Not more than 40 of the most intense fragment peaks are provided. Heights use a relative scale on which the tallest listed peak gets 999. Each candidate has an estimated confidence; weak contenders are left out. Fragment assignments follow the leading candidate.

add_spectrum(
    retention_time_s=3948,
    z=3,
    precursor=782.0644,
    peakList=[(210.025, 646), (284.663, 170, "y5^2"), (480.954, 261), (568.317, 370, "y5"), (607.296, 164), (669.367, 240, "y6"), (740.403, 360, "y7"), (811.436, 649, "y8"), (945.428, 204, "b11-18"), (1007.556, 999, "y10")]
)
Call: GAAKTDASSSSLSSSPVAATPQAPR (0.60); alternatively another sequence or form (0.40)
Precursor neutral mass: 2343.171 Da

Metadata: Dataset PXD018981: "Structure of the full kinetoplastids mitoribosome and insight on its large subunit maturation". Species listed for the study: Leishmania tarentolae and Trypanosoma cruzi cruzi. Proteolysis: trypsin. Spectra from Q Exactive.